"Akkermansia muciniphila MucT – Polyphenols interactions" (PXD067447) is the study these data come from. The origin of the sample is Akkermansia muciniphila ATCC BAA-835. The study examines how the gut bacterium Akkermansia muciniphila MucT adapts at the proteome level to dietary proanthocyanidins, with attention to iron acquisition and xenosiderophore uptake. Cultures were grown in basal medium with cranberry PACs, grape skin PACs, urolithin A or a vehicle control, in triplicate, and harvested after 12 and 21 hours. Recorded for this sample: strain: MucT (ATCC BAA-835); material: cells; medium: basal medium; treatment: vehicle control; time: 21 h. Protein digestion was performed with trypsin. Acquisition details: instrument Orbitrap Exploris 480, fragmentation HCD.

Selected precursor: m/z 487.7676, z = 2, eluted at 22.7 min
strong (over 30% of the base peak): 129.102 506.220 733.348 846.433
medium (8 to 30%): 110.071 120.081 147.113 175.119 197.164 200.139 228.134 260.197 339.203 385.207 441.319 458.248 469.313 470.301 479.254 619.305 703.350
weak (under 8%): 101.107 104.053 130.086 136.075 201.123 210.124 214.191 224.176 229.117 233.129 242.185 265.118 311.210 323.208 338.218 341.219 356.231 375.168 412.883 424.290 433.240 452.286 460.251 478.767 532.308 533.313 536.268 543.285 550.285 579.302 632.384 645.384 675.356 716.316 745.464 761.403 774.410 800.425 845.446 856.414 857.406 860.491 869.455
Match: KLNIPCMR
Reliability: secure, 99%
PTMs: none
Calculated monoisotopic mass: 973.5201 Da
Precursor mass error: +0.5 ppm
Matched intensity: 54%
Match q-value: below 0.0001
Species: Akkermansia muciniphila
Annotated peaks: 101.11 -> a1+, 104.05 -> immonium M, 175.12 -> y1+, 200.14 -> int(LN-CO), 214.19 -> a2+, 224.18 -> b2-H2O+, 228.13 -> int(LN), 242.19 -> b2+, 338.22 -> b3-H2O+, 339.20 -> b3-NH3+, 341.22 -> int(LNI), 356.23 -> b3+, 441.32 -> a4+, 452.29 -> b4-NH3+, 469.31 -> b4+, 478.77 -> precursor-H2O++, 479.25 -> precursor-NH3++, 506.22 -> y4+, 619.31 -> y5+, 716.32 -> y6-NH3+, 733.35 -> y6+, 846.43 -> y7+